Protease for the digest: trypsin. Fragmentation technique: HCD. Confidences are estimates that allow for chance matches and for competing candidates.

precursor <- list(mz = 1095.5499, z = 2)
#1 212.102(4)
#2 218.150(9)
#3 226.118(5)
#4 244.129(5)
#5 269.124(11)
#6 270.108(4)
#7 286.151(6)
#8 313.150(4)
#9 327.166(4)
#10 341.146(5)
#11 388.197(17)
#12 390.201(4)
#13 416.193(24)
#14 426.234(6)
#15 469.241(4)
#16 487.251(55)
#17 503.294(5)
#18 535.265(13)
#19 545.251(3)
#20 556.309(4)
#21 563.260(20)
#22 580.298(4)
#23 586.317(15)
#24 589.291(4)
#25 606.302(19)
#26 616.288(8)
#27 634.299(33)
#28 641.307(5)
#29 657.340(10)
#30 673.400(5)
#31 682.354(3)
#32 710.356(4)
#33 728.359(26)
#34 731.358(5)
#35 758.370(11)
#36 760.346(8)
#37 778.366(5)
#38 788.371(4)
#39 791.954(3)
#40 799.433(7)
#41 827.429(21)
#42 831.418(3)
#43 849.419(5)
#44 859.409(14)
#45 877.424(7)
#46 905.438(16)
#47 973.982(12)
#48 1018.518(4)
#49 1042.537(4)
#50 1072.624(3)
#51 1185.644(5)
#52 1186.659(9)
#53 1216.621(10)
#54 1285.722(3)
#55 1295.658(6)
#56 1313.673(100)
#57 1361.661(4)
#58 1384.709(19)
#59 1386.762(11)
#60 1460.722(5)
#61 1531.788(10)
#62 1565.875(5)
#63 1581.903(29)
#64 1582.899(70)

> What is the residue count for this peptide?
Length: 23 residues.

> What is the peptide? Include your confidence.
GSVPGGGFFAPPTIFGDVPGDAK (0.99)

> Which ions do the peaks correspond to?
212.102 [int. PGG]; 218.150 [y2]; 226.118 [b3-H2O]; 244.129 [b3]; 269.124 [int. PGGG]; 270.108 [int. PGD]; 341.146 [int. PGDA]; 390.201 [y4]; 416.193 [int. PGGGF]; 469.241 [y5-H2O]; 487.251 [y5]; 556.309 [int. PPTIF]; 563.260 [int. PGGGFF]; 586.317 [y6]; 641.307 [b8-H2O]; 657.340 [y13++]; 758.370 [y8]; 788.371 [b9-H2O]; 831.418 [y16-NH3++]; 849.419 [a10]; 859.409 [b10-H2O]; 877.424 [b10]; 905.438 [y9]; 973.982 [y20++]; 1018.518 [y10]; 1216.621 [y12]; 1295.658 [y13-H2O]; 1313.673 [y13]; 1384.709 [y14]; 1531.788 [y15]

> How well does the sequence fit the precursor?
From the calculated m/z, 1095.5469, an error of +2.7 ppm follows.

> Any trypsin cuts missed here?
Count: 0.